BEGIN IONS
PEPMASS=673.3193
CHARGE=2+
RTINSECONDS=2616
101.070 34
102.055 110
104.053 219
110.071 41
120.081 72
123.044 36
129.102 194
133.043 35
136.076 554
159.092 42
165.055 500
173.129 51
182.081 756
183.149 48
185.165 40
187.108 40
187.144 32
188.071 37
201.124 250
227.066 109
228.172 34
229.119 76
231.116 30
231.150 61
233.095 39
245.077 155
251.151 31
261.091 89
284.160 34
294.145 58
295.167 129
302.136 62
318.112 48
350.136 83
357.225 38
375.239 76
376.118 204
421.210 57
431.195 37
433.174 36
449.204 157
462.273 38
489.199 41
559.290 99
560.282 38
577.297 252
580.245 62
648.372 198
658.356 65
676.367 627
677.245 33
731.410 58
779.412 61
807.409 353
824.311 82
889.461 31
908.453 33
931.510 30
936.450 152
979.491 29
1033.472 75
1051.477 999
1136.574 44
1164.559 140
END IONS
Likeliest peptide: KVFSDVMEDLY
Est. probability: 99%
Chemical formula: C61H92N12O20S | Error: -2.3 ppm | Matched intensity: 78% | Backbone bonds with an ion: 9 of 10 | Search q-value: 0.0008 | Source protein: Ribonucleoside-diphosphate reductase large subunit (RRM1, P23921) | Protein positions: 92-102 | Order not fixed by the main ion series: K1-V2
Labelled peaks:
m/z 1051.48: b9
m/z 182.08: y1
m/z 676.37: b6
m/z 136.08: immonium Y
m/z 807.41: b7
m/z 577.30: b5
m/z 201.12: DL-CO internal
m/z 104.05: immonium M
m/z 376.12: MED internal
m/z 648.37: a6
m/z 449.20: VFSD internal
m/z 245.08: ED internal
m/z 936.45: b8
m/z 1164.56: b10
m/z 295.17: y2
m/z 102.06: immonium E
m/z 227.07: ED-H2O internal
m/z 559.29: b5-H2O
m/z 261.09: ME internal
m/z 350.14: FSD internal
m/z 229.12: DL internal
m/z 375.24: b3
m/z 1033.47: b9-H2O
m/z 120.08: immonium F
m/z 658.36: b6-H2O
m/z 302.14: SDV internal
m/z 779.41: a7
m/z 1136.57: a10
m/z 489.20: MEDL internal
m/z 233.10: ME-CO internal
m/z 357.23: b3-H2O
m/z 462.27: b4
m/z 433.17: SDVM internal
m/z 228.17: b2
m/z 908.45: a8
m/z 231.12: VM internal

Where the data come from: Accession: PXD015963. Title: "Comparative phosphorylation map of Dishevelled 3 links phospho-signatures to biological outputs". Source species: Homo sapiens. Sample conditions: strain: HEK293T; material: cells, anti-FLAG immunoprecipitate (DVL3 gel band); genotype: FLAG-DVL3 overexpression; treatment: NEK2 co-expression; extract: unenriched digest. The proteins underwent trypsin digestion. Measured on LTQ Orbitrap Elite (HCD).